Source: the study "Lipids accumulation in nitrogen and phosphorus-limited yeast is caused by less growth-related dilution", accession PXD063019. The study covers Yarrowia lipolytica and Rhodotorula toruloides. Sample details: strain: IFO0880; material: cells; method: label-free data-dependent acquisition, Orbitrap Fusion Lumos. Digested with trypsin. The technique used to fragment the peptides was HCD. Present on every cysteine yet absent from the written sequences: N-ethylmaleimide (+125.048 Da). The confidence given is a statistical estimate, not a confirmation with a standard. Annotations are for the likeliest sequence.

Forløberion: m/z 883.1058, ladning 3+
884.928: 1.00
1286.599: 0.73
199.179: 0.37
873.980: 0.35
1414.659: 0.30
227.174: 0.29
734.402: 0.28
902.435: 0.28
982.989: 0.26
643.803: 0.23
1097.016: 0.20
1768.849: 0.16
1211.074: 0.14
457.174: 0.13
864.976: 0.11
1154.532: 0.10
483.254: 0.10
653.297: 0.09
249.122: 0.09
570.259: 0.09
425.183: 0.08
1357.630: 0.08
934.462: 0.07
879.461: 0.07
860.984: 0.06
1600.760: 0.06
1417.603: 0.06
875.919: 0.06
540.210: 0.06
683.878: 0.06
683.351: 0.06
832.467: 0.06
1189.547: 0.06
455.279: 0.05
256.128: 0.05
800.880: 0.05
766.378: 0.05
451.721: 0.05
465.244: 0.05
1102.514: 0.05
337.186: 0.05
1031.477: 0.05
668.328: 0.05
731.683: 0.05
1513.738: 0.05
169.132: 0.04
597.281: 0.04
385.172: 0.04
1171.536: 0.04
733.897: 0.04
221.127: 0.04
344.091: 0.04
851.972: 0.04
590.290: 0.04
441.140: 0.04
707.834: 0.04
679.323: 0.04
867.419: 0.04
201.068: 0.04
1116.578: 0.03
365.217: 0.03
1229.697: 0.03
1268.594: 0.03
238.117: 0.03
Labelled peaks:
  597.281 y5+
  668.328 y6+
  902.435 y8+
  451.721 y8++
  1031.477 y9+
  1102.514 y10+
  1189.547 y11+
  1286.599 y12+
  643.803 y12++
  1357.630 y13+
  679.323 y13++
  1414.659 y14+
  707.834 y14++
  1513.738 y15+
  1600.760 y16+
  800.880 y16++
  1768.849 y18+
  884.928 y18++
  934.462 y19++
  982.989 y20++
  1097.016 y21++
  1154.532 y22++
  1211.074 y23++
  227.174 b2+
  879.461 b7+
  1171.536 y11-H2O+
  1268.594 y12-H2O+
  875.919 y18-H2O++
  1116.578 b10-H2O+
  199.179 a2+
  238.117 int(PAS-H2O)
  256.128 int(PAS)
  344.091 int(DC)
  365.217 int(PVPA)
  385.172 int(PSAE)
  425.183 int(CPV)
  441.140 int(DCP)
  457.174 int(LDC)
  483.254 int(PASVGA)
  540.210 int(DCPV)
  570.259 int(ILDC)
Call: IILDCPVPASVGAPSAEPHASESFK
Conf.: 0.99
Close rivals: none found
Theoretical neutral mass: 2646.3000 Da | Mass error: -1.7 ppm | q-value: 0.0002 | From protein: Cytochrome P450 (FGENESH: predicted gene_3.89, A0A0K3CAX2) | Protein positions: 372-396 | Measured neutral mass: 2646.296 Da | Order not fixed by the main ion series: P8-A9, P18-H19, S21-K25